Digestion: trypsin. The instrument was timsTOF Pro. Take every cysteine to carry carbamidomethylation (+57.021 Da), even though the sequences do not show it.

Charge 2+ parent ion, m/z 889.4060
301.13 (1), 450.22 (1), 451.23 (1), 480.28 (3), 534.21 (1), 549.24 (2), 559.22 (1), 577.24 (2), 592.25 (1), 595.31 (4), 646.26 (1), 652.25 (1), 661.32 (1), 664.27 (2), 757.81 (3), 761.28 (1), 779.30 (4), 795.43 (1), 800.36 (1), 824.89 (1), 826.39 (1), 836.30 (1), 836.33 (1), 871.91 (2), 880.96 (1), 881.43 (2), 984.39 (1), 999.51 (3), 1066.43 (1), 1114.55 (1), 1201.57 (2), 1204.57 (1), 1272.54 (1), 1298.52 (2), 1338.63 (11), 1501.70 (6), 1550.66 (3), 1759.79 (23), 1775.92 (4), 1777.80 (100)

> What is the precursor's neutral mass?
From (m/z − 1.00728) × 2 we get 1776.797 Da.

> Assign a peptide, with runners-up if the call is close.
{"EFYHSDGFTVDFSVK": "99%"}

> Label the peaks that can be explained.
480.28: y4; 595.31: y5; 795.43: y7; 999.51: y9; 1114.55: y10; 1201.57: y11; 1338.63: y12; 1501.70: y13; 824.89: y14²⁺; 577.24: b4; 664.27: b5; 779.30: b6; 836.33: b7; 592.25: b10²⁺; 1298.52: b11; 559.22: b4-H2O; 646.26: b5-H2O; 761.28: b6-H2O; 1066.43: b9-H2O; 757.81: b13-H2O²⁺; 1777.80: p

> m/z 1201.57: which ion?
The peak at m/z 1201.57 is the ion y11, which here means the last 11 residues (SDGFTVDFSVK), charge 1+.

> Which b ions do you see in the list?
b4, b5, b6, b7, b10 and b11.